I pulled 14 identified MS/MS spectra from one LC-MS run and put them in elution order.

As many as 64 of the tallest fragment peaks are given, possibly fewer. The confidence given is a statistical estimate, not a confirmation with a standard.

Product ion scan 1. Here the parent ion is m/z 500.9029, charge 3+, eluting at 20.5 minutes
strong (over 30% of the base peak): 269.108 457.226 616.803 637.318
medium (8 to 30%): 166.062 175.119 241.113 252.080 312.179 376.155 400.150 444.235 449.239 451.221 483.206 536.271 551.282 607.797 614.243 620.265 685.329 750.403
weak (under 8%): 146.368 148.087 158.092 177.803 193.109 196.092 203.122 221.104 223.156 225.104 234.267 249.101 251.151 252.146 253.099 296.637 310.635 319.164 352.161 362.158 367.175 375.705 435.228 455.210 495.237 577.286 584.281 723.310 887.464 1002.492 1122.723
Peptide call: MHMVDHITSHHR
Estimated confidence: confident, 99%
Mods: none
Error: -0.4 ppm
Order not shown by the fragments: none
Peak labels: 175.119 = y1, 312.179 = y2, 449.239 = y3, 536.271 = y4, 637.318 = y5, 319.164 = y5(2+), 750.403 = y6, 375.705 = y6(2+), 887.464 = y7, 444.235 = y7(2+), 1002.492 = y8, 551.282 = y9(2+), 616.803 = y10(2+), 685.329 = y11(2+), 457.226 = y11(3+), 269.108 = b2, 400.150 = b3, 614.243 = b5, 376.155 = b6(2+), 158.092 = y1-17, 435.228 = y7-18(2+), 607.797 = y10-18(2+), 241.113 = a2, 223.156 = int. HI-28, 251.151 = int. HI, 352.161 = int. VDH, 362.158 = int. SHH, 483.206 = int. HMVD

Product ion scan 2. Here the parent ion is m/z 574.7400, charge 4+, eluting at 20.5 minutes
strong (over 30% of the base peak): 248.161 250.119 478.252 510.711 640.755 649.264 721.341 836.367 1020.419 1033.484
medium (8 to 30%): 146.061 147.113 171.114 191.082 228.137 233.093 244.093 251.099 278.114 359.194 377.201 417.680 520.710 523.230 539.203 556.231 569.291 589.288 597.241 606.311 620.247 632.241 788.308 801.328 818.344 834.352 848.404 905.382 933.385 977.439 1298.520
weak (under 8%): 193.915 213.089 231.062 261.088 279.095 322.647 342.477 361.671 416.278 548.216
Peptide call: NYSGTDHHGAAADYDDQTETK
Estimated confidence: confident, 99%
Mods: none
Error: -0.1 ppm
Order not shown by the fragments: N1-Y2, S3-A10, A12-D13
Peak labels: 147.113 = y1, 248.161 = y2, 377.201 = y3, 478.252 = y4, 606.311 = y5, 721.341 = y6, 836.367 = y7, 278.114 = b2, 520.710 = b10(2+), 556.231 = b11(2+), 649.264 = b13(2+), 788.308 = b15(2+), 359.194 = y3-18, 589.288 = y5-17, 261.088 = b2-17, 640.755 = b13-17(2+), 250.119 = a2, 231.062 = int. DD, 244.093 = int. DQ

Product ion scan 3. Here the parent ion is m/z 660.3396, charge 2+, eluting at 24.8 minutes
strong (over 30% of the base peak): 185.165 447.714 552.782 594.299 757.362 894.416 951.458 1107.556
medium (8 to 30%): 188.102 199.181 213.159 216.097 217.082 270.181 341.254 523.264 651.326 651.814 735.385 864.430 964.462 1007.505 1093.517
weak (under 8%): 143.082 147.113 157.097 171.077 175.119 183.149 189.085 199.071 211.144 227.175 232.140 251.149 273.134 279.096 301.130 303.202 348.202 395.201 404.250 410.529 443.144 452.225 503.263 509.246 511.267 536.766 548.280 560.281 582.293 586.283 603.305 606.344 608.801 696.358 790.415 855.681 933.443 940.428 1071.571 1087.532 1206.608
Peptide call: LLESSEISASQR
Estimated confidence: probable, 90%
Mods: none
Error: -6.2 ppm
Order not shown by the fragments: E6-I7, S8-Q11
Peak labels: 175.119 = y1, 548.280 = y5, 790.415 = y7, 964.462 = y9, 1093.517 = y10, 1206.608 = y11, 227.175 = b2, 199.181 = a2, 651.326 = parent-18(2+)

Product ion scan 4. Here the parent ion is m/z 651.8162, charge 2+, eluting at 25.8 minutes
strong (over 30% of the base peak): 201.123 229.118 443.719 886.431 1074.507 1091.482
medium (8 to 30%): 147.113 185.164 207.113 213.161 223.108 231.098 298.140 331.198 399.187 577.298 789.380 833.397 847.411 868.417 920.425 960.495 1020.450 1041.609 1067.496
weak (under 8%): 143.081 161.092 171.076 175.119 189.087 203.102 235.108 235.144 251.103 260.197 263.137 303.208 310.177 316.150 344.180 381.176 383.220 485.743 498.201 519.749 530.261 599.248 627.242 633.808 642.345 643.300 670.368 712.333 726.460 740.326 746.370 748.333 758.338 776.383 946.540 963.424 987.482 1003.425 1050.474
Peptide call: VESTPPDGMELK
Estimated confidence: confident, 99%
Mods: none
Error: +0.4 ppm
Organism: Arabidopsis thaliana
Order not shown by the fragments: V1-E2, P6-D7, G8-E10
Peak labels: 147.113 = y1, 260.197 = y2, 577.298 = y5, 789.380 = y7, 886.431 = y8, 443.719 = y8(2+), 987.482 = y9, 1074.507 = y10, 229.118 = b2, 316.150 = b3, 868.417 = y8-18, 298.140 = b3-18, 399.187 = b4-18, 201.123 = a2, 643.300 = parent-17(2+), 161.092 = int. ST-28, 171.076 = int. ST-18, 189.087 = int. ST, 498.201 = int. PPDGM, 627.242 = int. PPDGME

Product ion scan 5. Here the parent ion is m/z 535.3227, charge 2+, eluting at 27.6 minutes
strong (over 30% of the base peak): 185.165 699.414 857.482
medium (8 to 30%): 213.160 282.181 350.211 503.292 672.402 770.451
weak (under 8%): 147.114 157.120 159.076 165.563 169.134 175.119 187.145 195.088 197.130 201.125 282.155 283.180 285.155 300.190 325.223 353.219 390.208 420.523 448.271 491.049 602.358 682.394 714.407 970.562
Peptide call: VLSAPVLSQR
Estimated confidence: confident, 99%
Mods: none
Error: +1.6 ppm
Order not shown by the fragments: S8-Q9
Peak labels: 175.119 = y1, 390.208 = y3, 503.292 = y4, 602.358 = y5, 699.414 = y6, 350.211 = y6(2+), 770.451 = y7, 857.482 = y8, 970.562 = y9, 213.160 = b2, 300.190 = b3, 682.394 = y6-17, 282.181 = b3-18, 353.219 = b4-18, 185.165 = a2, 159.076 = int. SA, 201.125 = int. LS

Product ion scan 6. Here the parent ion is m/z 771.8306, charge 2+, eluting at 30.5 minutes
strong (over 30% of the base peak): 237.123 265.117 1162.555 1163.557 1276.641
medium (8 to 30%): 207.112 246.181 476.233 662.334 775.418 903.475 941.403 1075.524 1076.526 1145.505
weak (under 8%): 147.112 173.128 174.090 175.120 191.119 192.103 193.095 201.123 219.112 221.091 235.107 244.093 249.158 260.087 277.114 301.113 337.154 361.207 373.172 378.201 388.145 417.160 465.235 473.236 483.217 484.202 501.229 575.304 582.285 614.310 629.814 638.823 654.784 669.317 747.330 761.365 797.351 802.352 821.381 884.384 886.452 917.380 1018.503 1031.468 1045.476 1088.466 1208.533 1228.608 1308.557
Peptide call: SFYGFGSGSNSYNR
Estimated confidence: probable, 90%
Mods: none
Error: -4.5 ppm
Order not shown by the fragments: S1-F2, G8-N13
Peak labels: 175.120 = y1, 797.351 = y7, 884.384 = y8, 941.403 = y9, 1088.466 = y10, 1145.505 = y11, 1308.557 = y12, 654.784 = y12(2+), 235.107 = b2, 207.112 = a2
Probably co-isolated: TYISGDQLSVDDVK [z=2] - 147.112 = y1, 246.181 = y2, 265.117 = b2, 361.207 = y3, 378.201 = b3, 465.235 = b4, 476.233 = y4, 575.304 = y5, 662.334 = y6, 775.418 = y7, 903.475 = y8, 1018.503 = y9, 1075.524 = y10, 1162.555 = y11

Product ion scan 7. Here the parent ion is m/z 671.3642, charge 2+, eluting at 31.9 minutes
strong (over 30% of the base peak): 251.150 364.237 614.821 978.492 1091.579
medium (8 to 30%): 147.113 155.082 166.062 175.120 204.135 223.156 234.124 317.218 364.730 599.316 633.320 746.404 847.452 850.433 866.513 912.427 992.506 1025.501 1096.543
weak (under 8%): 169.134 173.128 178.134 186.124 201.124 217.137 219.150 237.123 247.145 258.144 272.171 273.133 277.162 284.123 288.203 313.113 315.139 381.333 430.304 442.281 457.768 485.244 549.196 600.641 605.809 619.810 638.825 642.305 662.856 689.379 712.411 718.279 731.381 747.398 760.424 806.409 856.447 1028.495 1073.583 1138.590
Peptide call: IHLMSAGSDLLGK
Estimated confidence: confident, 99%
Mods: none
Error: +1.2 ppm
Order not shown by the fragments: G7-D9
Peak labels: 147.113 = y1, 204.135 = y2, 317.218 = y3, 430.304 = y4, 689.379 = y7, 760.424 = y8, 847.452 = y9, 978.492 = y10, 1091.579 = y11, 614.821 = y12(2+), 251.150 = b2, 364.237 = b3, 912.427 = b9, 1025.501 = b10, 1138.590 = b11, 186.124 = y2-18, 605.809 = y12-18(2+), 223.156 = a2, 662.856 = parent-17(2+)

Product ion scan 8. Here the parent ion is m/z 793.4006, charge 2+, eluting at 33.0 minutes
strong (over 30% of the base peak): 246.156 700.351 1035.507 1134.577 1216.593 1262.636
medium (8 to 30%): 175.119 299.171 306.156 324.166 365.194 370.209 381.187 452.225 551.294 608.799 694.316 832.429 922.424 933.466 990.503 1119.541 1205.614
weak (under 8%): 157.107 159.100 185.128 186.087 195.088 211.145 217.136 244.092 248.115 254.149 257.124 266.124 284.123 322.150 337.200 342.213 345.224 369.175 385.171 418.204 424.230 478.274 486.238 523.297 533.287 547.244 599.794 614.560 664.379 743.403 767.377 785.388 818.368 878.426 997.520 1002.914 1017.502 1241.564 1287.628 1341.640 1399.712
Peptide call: SVHGAVIEVFEGDAR
Estimated confidence: confident, 99%
Mods: none
Error: -1.9 ppm
Order not shown by the fragments: S1-V2, E8-V9, G12-D13
Peak labels: 175.119 = y1, 246.156 = y2, 418.204 = y4, 547.244 = y5, 694.316 = y6, 922.424 = y8, 1035.507 = y9, 1134.577 = y10, 1205.614 = y11, 1262.636 = y12, 700.351 = y13(2+), 324.166 = b3, 381.187 = b4, 452.225 = b5, 551.294 = b6, 664.379 = b7, 157.107 = y1-18, 1017.502 = y9-18, 306.156 = b3-18, 533.287 = b6-18, 424.230 = a5, 523.297 = a6, 195.088 = int. HG, 244.092 = int. GDA, 266.124 = int. HGA, 365.194 = int. VHGA

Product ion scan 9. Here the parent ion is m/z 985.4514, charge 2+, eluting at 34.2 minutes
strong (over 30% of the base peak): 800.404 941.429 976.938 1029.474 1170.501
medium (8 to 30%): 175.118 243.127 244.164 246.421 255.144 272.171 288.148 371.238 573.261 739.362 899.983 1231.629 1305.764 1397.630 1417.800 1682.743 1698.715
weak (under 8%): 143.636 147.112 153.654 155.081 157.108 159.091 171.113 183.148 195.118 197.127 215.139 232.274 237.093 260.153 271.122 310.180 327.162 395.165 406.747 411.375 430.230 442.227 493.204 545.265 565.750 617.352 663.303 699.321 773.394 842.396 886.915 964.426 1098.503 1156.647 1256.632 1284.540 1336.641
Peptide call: RMPGMPGVDNDNWEVPR
Estimated confidence: confident, 99%
Mods: none
Error: -2.6 ppm
Order not shown by the fragments: R1-M2, P3-G4, P6-D9, N10-D11, W13-E14
Peak labels: 175.118 = y1, 272.171 = y2, 371.238 = y3, 800.404 = y6, 1029.474 = y8, 1397.630 = y12, 699.321 = y12(2+), 1682.743 = y15, 288.148 = b2, 442.227 = b4, 573.261 = b5, 941.429 = b9, 1170.501 = b11, 1284.540 = b12, 1698.715 = b15, 157.108 = y1-18, 255.144 = y2-17, 271.122 = b2-17, 260.153 = a2, 545.265 = a5, 976.938 = parent-17(2+), 155.081 = int. PG, 197.127 = int. VP, 159.091 = immonium W

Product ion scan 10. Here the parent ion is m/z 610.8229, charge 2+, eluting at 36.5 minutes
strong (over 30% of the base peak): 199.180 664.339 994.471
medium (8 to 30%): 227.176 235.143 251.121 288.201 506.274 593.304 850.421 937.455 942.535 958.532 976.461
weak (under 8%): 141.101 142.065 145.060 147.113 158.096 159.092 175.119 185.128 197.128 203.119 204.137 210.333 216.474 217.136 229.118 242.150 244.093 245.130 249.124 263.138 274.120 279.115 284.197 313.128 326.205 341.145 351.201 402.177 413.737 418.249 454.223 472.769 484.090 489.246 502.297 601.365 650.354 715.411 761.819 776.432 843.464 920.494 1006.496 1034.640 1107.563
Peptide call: LIGSWASPFSR
Estimated confidence: confident, 99%
Mods: none
Error: -3.0 ppm
Order not shown by the fragments: P8-S10
Peak labels: 175.119 = y1, 506.274 = y4, 593.304 = y5, 664.339 = y6, 850.421 = y7, 937.455 = y8, 994.471 = y9, 1107.563 = y10, 227.176 = b2, 284.197 = b3, 489.246 = y4-17, 976.461 = y9-18, 199.180 = a2, 145.060 = int. GS, 245.130 = int. PF, 274.120 = int. SW, 402.177 = int. GSWA, 159.092 = immonium W
Probably co-isolated: FMVQNVVDLR [z=2] - 279.115 = b2, 288.201 = y2, 502.297 = y4, 601.365 = y5, 715.411 = y6, 843.464 = y7, 942.535 = y8

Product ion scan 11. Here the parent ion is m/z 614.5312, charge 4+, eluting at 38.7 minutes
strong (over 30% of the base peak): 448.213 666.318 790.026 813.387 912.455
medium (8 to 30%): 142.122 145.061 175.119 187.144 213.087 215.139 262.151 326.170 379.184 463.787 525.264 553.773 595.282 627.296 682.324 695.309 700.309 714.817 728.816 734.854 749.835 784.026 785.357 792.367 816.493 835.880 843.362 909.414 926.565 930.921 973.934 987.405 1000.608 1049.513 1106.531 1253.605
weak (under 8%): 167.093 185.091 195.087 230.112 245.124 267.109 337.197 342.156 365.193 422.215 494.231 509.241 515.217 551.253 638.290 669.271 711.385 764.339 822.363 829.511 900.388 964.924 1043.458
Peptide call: SGGGIHEFSDSQFGHVFAFGESR
Estimated confidence: confident, 99%
Mods: none
Error: -1.3 ppm
Order not shown by the fragments: G3-I5, S11-Q12, G20-E21
Peak labels: 175.119 = y1, 262.151 = y2, 448.213 = y4, 595.282 = y5, 666.318 = y6, 813.387 = y7, 912.455 = y8, 1049.513 = y9, 525.264 = y9(2+), 1106.531 = y10, 553.773 = y10(2+), 1253.605 = y11, 627.296 = y11(2+), 734.854 = y13(2+), 792.367 = y14(2+), 835.880 = y15(2+), 909.414 = y16(2+), 973.934 = y17(2+), 695.309 = y18(3+), 790.026 = y22(3+), 145.061 = b2, 509.241 = b6, 638.290 = b7, 785.357 = b8, 987.405 = b10, 515.217 = b15(3+), 930.921 = b18(2+), 245.124 = y2-17, 682.324 = y12-18(2+), 964.924 = y17-18(2+), 167.093 = int. GH-28, 195.087 = int. GH, 267.109 = int. HE, 342.156 = int. FGH, 365.193 = int. GGIH

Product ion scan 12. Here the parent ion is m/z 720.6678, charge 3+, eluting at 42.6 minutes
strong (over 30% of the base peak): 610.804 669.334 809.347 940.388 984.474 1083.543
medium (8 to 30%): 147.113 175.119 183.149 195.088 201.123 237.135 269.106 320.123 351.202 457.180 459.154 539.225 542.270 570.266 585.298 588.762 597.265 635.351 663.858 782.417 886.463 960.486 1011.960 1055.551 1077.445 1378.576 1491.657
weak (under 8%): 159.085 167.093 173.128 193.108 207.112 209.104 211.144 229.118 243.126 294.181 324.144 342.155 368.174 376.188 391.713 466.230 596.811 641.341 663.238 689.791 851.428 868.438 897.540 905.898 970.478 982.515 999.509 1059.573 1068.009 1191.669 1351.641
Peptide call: HGFDIVISDVHMPDMDGFK
Estimated confidence: confident, 99%
Mods: none
Error: -0.0 ppm
Order not shown by the fragments: S8-D9, P13-D14
Peak labels: 147.113 = y1, 294.181 = y2, 351.202 = y3, 466.230 = y4, 597.265 = y5, 809.347 = y7, 940.388 = y8, 1077.445 = y9, 539.225 = y9(2+), 588.762 = y10(2+), 1378.576 = y12, 689.791 = y12(2+), 1491.657 = y13, 1011.960 = y18(2+), 195.088 = b2, 342.155 = b3, 457.180 = b4, 570.266 = b5, 669.334 = b6, 782.417 = b7, 391.713 = b7(2+), 984.474 = b9, 1083.543 = b10, 542.270 = b10(2+), 610.804 = b11(2+), 1351.641 = b12, 324.144 = b3-18, 167.093 = a2, 641.341 = a6, 1055.551 = a10, 173.128 = int. IS-28, 201.123 = int. IS, 229.118 = int. DI, 237.135 = int. VH, 269.106 = int. HM, 320.123 = int. GFD, 368.174 = int. VHM, 376.188 = int. FDI, 459.154 = int. PDMD, 663.238 = int. PDMDGF

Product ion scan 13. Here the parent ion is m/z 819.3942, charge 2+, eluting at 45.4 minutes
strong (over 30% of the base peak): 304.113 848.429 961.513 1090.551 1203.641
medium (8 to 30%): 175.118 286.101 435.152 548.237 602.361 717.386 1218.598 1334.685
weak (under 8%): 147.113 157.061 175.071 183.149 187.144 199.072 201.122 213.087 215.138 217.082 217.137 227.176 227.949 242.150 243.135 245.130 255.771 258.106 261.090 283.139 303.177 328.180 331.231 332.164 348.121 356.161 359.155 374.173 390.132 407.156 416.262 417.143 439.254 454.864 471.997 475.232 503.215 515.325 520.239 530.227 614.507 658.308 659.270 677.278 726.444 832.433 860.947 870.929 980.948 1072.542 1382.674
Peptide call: SSEMIEIMDSVIQR
Estimated confidence: confident, 99%
Mods: none
Error: -3.8 ppm
Order not shown by the fragments: none
Peak labels: 175.118 = y1, 303.177 = y2, 416.262 = y3, 515.325 = y4, 602.361 = y5, 717.386 = y6, 848.429 = y7, 961.513 = y8, 1090.551 = y9, 1203.641 = y10, 1334.685 = y11, 175.071 = b2, 304.113 = b3, 435.152 = b4, 548.237 = b5, 677.278 = b6, 1072.542 = y9-18, 157.061 = b2-18, 286.101 = b3-18, 417.143 = b4-18, 530.227 = b5-18, 659.270 = b6-18, 407.156 = a4, 520.239 = a5, 199.072 = int. SE-18, 215.138 = int. IE-28, 217.082 = int. SE, 217.137 = int. MI-28, 242.150 = int. IQ, 243.135 = int. IE, 245.130 = int. MI, 261.090 = int. EM, 348.121 = int. SEM, 356.161 = int. EMI-18, 374.173 = int. EMI, 503.215 = int. EMIE

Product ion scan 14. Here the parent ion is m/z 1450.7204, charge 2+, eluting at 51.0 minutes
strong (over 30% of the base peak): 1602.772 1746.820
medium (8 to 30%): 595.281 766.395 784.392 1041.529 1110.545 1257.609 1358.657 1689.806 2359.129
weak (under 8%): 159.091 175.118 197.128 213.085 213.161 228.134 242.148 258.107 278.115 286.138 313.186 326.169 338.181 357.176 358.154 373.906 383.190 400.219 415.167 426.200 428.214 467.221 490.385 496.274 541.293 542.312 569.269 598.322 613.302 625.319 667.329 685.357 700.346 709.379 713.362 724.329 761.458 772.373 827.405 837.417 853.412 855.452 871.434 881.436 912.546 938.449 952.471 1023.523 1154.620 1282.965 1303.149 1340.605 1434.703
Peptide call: AADVALGWSVALGSPFTFATTLEQEYR
Estimated confidence: confident, 99%
Mods: none
Error: -4.5 ppm
Organism: Arabidopsis thaliana
Order not shown by the fragments: A1-D3, V10-A11, P15-F16, A19-T20
Peak labels: 175.118 = y1, 338.181 = y2, 467.221 = y3, 595.281 = y4, 724.329 = y5, 837.417 = y6, 938.449 = y7, 1110.545 = y9, 1257.609 = y10, 1358.657 = y11, 1602.772 = y13, 1689.806 = y14, 1746.820 = y15, 258.107 = b3, 357.176 = b4, 428.214 = b5, 541.293 = b6, 598.322 = b7, 784.392 = b8, 871.434 = b9, 1041.529 = b11, 1154.620 = b12, 766.395 = b8-18, 853.412 = b9-18, 952.471 = b10-18, 1023.523 = b11-18, 400.219 = a5, 242.148 = int. ALG, 286.138 = int. ADV, 159.091 = immonium W

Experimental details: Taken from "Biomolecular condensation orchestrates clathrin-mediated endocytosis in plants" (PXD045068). Derived from Arabidopsis thaliana. The sample: strain: PSB-D; material: cell suspension culture. Digest: trypsin. The mass spectrometer was Q Exactive.